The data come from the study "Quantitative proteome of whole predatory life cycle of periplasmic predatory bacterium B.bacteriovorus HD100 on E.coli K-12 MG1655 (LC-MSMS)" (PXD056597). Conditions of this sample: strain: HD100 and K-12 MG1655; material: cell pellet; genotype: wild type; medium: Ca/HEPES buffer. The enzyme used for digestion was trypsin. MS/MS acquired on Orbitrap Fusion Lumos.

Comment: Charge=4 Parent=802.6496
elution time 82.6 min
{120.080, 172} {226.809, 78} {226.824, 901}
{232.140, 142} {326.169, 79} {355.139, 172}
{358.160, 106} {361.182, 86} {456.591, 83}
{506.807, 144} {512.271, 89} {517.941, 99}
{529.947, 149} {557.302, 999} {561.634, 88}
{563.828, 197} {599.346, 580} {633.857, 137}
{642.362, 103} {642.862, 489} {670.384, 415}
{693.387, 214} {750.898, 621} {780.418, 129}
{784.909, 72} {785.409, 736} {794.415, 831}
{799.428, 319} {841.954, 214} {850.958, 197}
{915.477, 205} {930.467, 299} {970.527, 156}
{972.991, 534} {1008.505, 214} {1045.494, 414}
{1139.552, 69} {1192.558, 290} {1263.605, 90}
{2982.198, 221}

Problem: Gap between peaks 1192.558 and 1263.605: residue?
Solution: The distance between the peaks is 71.047, which fits the residue mass of alanine (A), 71.037.

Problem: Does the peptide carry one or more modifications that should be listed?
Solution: Yes: a TMTpro tag on the N-terminus and a TMTpro tag on K1.

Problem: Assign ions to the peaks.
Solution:
ion	m/z
y2 +GR	232.140
y3 +E	361.182
y5 +PV	557.302
y6 +L	670.384
y7 +E	799.428
y8 +M	930.467
y9 +D	1045.494
y10 +F	1192.558
y11 +A	1263.605
b4^2	506.807
b5^2 +N	563.828
b6^2 +A	599.346
b7^2 +S	642.862
b8^2 +T	693.387
b9^2 +D	750.898
b10^2 +S	794.415
b11^2 +L	850.958
b12^2 +E	915.477
b13^2 +D	972.991
b14^2 +A	1008.505
b16^2 +FD	1139.552
b7-18^2	633.857
b10-18^2	785.409
b11-18^2	841.954
int(PVE)	326.169
int(LED)	358.160
immonium F	120.080

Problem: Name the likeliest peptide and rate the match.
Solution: [TMTpro]-K[TMTpro]GSMNASTDSLEDAFDMELPVEGR, secure, 99%

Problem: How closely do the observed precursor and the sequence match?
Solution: That is an error of -0.9 ppm, since the calculated m/z is 802.6503.

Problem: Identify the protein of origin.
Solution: 30S ribosomal protein S1 (B9G79_12765, A0A1Z3NA98), residues 102 to 125.